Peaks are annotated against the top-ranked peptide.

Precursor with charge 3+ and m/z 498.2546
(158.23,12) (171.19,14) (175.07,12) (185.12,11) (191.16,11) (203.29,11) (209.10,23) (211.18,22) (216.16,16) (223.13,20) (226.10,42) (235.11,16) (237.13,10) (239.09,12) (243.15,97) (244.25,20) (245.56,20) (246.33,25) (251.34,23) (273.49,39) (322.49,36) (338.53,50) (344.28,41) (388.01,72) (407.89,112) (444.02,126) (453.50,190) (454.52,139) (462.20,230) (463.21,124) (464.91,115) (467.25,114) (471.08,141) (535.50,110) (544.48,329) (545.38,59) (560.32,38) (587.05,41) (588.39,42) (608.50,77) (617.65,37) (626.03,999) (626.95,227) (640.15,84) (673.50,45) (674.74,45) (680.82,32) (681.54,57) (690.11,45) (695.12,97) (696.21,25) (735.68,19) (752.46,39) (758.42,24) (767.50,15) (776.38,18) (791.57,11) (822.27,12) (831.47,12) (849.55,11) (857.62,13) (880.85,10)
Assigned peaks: 223.13: y3²⁺; 444.02: y7²⁺; 544.48: y9²⁺; 626.03: y10²⁺; 690.11: y11²⁺; 243.15: b2; 226.10: b2-NH3; 471.08: y8-H2O²⁺ or y8-NH3²⁺; 535.50: y9-H2O²⁺ or b4
First choice: NQYEALVETNRR (confident)
Monoisotopic mass: 1491.7430 Da; Precursor mass error: -0.7 ppm; Explained intensity: 42%; Bond coverage: 5 of 11; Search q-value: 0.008; Observed mass: 1491.742 Da

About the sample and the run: Digestion protease: trypsin. The data come from LTQ Orbitrap Velos. Fragment masses are of low resolution, good to about 0.5 m/z.